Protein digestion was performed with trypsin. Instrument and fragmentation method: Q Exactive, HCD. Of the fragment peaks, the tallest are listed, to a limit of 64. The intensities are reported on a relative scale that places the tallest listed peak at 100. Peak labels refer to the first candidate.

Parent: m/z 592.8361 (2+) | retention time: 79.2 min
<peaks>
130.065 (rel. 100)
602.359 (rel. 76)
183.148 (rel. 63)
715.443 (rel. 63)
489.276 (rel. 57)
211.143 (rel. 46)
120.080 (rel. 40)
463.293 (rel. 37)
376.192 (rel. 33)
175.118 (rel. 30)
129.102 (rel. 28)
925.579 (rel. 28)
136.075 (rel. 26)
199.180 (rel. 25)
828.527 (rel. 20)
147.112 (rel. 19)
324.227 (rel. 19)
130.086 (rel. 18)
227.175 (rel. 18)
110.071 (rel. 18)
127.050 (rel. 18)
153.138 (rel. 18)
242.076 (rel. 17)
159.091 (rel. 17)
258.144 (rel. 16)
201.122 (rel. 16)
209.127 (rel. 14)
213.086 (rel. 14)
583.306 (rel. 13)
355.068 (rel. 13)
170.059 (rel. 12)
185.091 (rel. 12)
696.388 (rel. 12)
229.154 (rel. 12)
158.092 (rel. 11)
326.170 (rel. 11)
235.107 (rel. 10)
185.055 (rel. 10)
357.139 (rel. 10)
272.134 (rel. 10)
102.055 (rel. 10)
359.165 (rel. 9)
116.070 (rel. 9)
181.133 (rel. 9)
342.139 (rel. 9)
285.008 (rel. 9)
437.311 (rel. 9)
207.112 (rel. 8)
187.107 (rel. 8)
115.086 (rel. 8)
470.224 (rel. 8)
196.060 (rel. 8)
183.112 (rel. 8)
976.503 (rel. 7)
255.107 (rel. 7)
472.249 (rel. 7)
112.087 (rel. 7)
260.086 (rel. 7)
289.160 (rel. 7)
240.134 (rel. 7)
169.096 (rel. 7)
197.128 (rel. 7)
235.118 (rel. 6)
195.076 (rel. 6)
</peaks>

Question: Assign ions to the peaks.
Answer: Imm-R-NH3 at 112.09, b2-H2O+ at 127.05, y1-NH3+ at 158.09, y1+ at 175.12, b3-H2O+ at 242.08, b3+ at 260.09, y2-NH3+ at 272.13, y2+ at 289.16, int. PLL at 324.23, int. DPL at 326.17, b4+ at 357.14, y3-NH3+ at 359.17, y3+ at 376.19, int. PLLL at 437.31, y8++ at 463.29, b5+ at 470.22, y4-NH3+ at 472.25, y4+ at 489.28, b6+ at 583.31, y5+ at 602.36, b7+ at 696.39, y6+ at 715.44, y7+ at 828.53, y8+ at 925.58

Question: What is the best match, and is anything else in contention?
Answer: GSDPLLLLSNR
P(correct): 99%
Runners-up: none in contention

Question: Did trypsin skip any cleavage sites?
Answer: None present.